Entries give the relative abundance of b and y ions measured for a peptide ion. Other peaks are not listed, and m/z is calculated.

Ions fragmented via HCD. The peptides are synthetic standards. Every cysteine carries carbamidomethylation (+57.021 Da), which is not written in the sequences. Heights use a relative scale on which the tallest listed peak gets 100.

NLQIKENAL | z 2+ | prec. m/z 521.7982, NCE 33
<pre>
mz:574.320 int:100 "y5+"
mz:687.404 int:94 "y6+"
mz:356.193 int:80 "b3+"
mz:815.462 int:77 "y7+"
mz:228.134 int:69 "b2+"
mz:132.102 int:59 "y1+"
mz:203.139 int:28 "y2+"
mz:840.457 int:21 "b7+"
mz:911.495 int:18 "b8+"
mz:726.414 int:17 "b6+"
mz:469.277 int:14 "b4+"
mz:446.225 int:7 "y4+"
mz:928.546 int:4 "y8+"
mz:317.182 int:3 "y3+"
mz:464.777 int:3 "y8++"
</pre>

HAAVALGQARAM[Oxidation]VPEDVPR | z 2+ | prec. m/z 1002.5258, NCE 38
<pre>
mz:371.240 int:100 "y3+"
mz:209.103 int:28 "b2+"
mz:272.172 int:28 "y2+"
mz:175.119 int:26 "y1+"
mz:280.140 int:18 "b3+"
mz:486.267 int:18 "y4+"
mz:379.209 int:15 "b4+"
mz:450.246 int:15 "b5+"
mz:712.362 int:15 "y6+"
mz:563.330 int:8 "b6+"
mz:748.410 int:5 "b8+"
mz:811.431 int:5 "y7+"
mz:819.447 int:5 "b9+"
mz:975.548 int:5 "b10+"
</pre>

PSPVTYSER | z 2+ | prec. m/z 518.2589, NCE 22
<pre>
mz:426.217 int:100 "y7++"
mz:851.426 int:60 "y7+"
mz:185.092 int:29 "b2+"
mz:655.305 int:16 "y5+"
mz:469.733 int:13 "y8++"
mz:938.458 int:8 "y8+"
mz:554.257 int:4 "y4+"
mz:754.373 int:4 "y6+"
mz:381.213 int:3 "b4+"
mz:391.194 int:2 "y3+"
mz:175.119 int:1 "y1+"
mz:482.261 int:1 "b5+"
</pre>

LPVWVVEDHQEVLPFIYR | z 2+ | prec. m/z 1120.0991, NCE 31
<pre>
mz:695.388 int:100 "y5+"
mz:1301.700 int:74 "y10+"
mz:1644.838 int:66 "y13+"
mz:1545.770 int:63 "y12+"
mz:1416.727 int:44 "y11+"
mz:496.292 int:41 "b4+"
mz:808.472 int:41 "y6+"
mz:965.497 int:41 "y15++"
mz:1164.641 int:40 "y9+"
mz:595.360 int:34 "b5+"
mz:1036.583 int:34 "y8+"
mz:310.213 int:33 "b3+"
mz:211.144 int:32 "b2+"
mz:1063.557 int:30 "y17++"
mz:1743.906 int:27 "y14+"
mz:907.540 int:26 "y7+"
mz:1431.727 int:19 "b12+"
mz:694.429 int:18 "b6+"
mz:822.923 int:18 "y13++"
mz:872.457 int:18 "y14++"
mz:1544.811 int:18 "b13+"
mz:175.119 int:17 "y1+"
mz:338.182 int:17 "y2+"
mz:938.498 int:16 "b8+"
mz:1332.658 int:13 "b11+"
mz:1929.986 int:12 "y15+"
mz:1075.557 int:10 "b9+"
mz:1203.616 int:10 "b10+"
mz:451.266 int:9 "y3+"
mz:1015.031 int:9 "y16++"
mz:651.354 int:8 "y10++"
mz:773.388 int:7 "y12++"
mz:598.335 int:5 "y4+"
mz:708.867 int:4 "y11++"
mz:666.833 int:3 "b11++"
mz:716.367 int:3 "b12++"
mz:1902.016 int:2 "b16+"
mz:1788.932 int:1 "b15+"
</pre>

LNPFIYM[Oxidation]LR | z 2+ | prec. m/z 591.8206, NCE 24
<pre>
mz:478.257 int:100 "y7++"
mz:955.507 int:19 "y7+"
mz:228.134 int:14 "b2+"
mz:598.302 int:9 "y4+"
mz:711.386 int:7 "y5+"
mz:535.279 int:3 "y8++"
mz:858.454 int:3 "y6+"
mz:472.255 int:2 "b4+"
mz:435.238 int:1 "y3+"
</pre>

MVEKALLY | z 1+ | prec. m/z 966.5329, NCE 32
<pre>
mz:559.291 int:100 "b5+"
mz:672.375 int:56 "b6+"
mz:231.116 int:38 "b2+"
mz:360.159 int:31 "b3+"
mz:488.254 int:28 "b4+"
mz:785.459 int:17 "b7+"
mz:607.381 int:10 "y5+"
mz:295.165 int:5 "y2+"
mz:736.424 int:3 "y6+"
</pre>

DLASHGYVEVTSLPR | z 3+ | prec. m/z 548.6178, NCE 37
<pre>
mz:573.336 int:100 "y5+"
mz:472.288 int:70 "y4+"
mz:175.119 int:42 "y1+"
mz:744.331 int:41 "b7+"
mz:672.404 int:39 "y6+"
mz:972.442 int:28 "b9+"
mz:272.172 int:27 "y2+"
mz:385.256 int:23 "y3+"
mz:843.400 int:21 "b8+"
mz:581.268 int:20 "b6+"
mz:229.118 int:17 "b2+"
mz:801.446 int:17 "y7+"
mz:524.246 int:7 "b5+"
mz:900.515 int:6 "y8+"
mz:1120.600 int:5 "y10+"
mz:629.333 int:4 "y11++"
mz:300.155 int:3 "b3+"
mz:287.171 int:2 "y5++"
mz:1071.510 int:2 "b10+"
mz:422.203 int:1 "b8++"
mz:450.761 int:1 "y8++"
</pre>

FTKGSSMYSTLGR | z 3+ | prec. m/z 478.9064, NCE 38
<pre>
mz:533.304 int:100 "y5+"
mz:175.119 int:43 "y1+"
mz:446.272 int:39 "y4+"
mz:696.367 int:39 "y6+"
mz:345.224 int:33 "y3+"
mz:232.140 int:27 "y2+"
mz:739.344 int:12 "b7+"
mz:608.304 int:10 "b6+"
mz:434.240 int:5 "b4+"
mz:249.123 int:4 "b2+"
mz:1058.494 int:3 "y10+"
mz:377.218 int:2 "b3+"
mz:521.272 int:2 "b5+"
mz:827.408 int:2 "y7+"
</pre>

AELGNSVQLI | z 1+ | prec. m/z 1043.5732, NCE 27
<pre>
mz:912.479 int:100 "b9+"
mz:799.394 int:89 "b8+"
mz:572.267 int:74 "b6+"
mz:671.336 int:72 "b7+"
mz:373.245 int:42 "y3+"
mz:843.493 int:29 "y8+"
mz:485.235 int:25 "b5+"
mz:314.171 int:21 "b3+"
mz:132.102 int:14 "y1+"
mz:730.409 int:14 "y7+"
mz:201.087 int:13 "b2+"
mz:371.193 int:13 "b4+"
</pre>

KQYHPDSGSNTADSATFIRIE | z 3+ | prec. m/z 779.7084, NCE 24
<pre>
mz:778.446 int:100 "y6+"
mz:1038.990 int:100 "b19++"
mz:701.305 int:75 "b13++"
mz:1051.542 int:70 "y9+"
mz:557.283 int:65 "b4+"
mz:608.273 int:55 "b11++"
mz:643.792 int:55 "b12++"
mz:677.398 int:55 "y5+"
mz:936.515 int:50 "y8+"
mz:744.821 int:40 "b14++"
mz:849.483 int:40 "y7+"
mz:417.246 int:35 "y3+"
mz:530.330 int:35 "y4+"
mz:890.921 int:35 "y17++"
mz:148.060 int:30 "y1+"
mz:261.145 int:30 "y2+"
mz:557.749 int:30 "b10++"
mz:830.864 int:25 "b16++"
mz:1122.579 int:25 "y10+"
mz:1095.532 int:20 "b20++"
mz:1105.011 int:20 "y20++"
mz:500.728 int:10 "b9++"
mz:669.338 int:10 "y12++"
mz:960.940 int:10 "b18++"
mz:1040.982 int:10 "y19++"
mz:1114.491 int:10 "b10+"
mz:385.185 int:5 "b6++"
mz:420.224 int:5 "b3+"
mz:904.398 int:5 "b17++"
</pre>